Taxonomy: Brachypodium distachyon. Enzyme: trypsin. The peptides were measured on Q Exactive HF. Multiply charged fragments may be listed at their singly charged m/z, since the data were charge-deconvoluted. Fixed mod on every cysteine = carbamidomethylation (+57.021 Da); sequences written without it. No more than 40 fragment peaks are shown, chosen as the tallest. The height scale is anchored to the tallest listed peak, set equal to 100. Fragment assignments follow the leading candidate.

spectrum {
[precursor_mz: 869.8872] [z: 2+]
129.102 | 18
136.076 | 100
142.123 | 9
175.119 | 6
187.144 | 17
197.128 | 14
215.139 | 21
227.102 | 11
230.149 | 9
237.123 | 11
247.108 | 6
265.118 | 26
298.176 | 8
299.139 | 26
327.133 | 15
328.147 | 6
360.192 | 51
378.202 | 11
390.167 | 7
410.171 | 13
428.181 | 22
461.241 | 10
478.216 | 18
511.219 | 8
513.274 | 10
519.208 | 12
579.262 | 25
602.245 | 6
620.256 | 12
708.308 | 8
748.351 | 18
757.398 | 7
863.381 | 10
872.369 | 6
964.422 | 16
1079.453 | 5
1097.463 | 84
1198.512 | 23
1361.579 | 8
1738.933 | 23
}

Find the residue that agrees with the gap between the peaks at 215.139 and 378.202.
The match is tyrosine (Y): gap 163.063, residue mass 163.063.

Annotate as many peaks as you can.
y(4) (478.216) | y(5) (579.262) | y(6) (708.308) | y(9) (1097.463) | y(10) (1198.512) | y(11) (1361.579) | b(2) (215.139) | b(3) (378.202) | y(9)-H2O (1079.453) | b(2)-H2O (197.128) | b(3)-H2O (360.192) | a(2) (187.144) | int. PE (227.102) | int. TK (230.149) | int. TY-CO (237.123) | int. TY-H2O (247.108) | int. TY (265.118) | int. YY-CO (299.139) | int. YY (327.133) | int. PEY (390.167) | int. TYY-H2O (410.171) | int. TYY (428.181) | int. PEYE (519.208) | int. PEYET (620.256) | int. PEYETK (748.351) | Imm-Y (136.076)

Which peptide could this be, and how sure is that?
LTYYTPEYETKDTD
Chance of being right: 0.99
Runners-up: n/a

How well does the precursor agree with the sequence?
Against the calculated m/z of 869.8883, the error is -1.3 ppm.

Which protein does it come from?
Ribulose bisphosphate carboxylase large chain (rbcL, B3TN59), residues 22 to 35; the same sequence is also encoded elsewhere (other genes: 4).

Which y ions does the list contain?
y4, y5, y6, y9, y10 and y11.

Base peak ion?
m/z 136.076: Imm-Y, the immonium ion of tyrosine.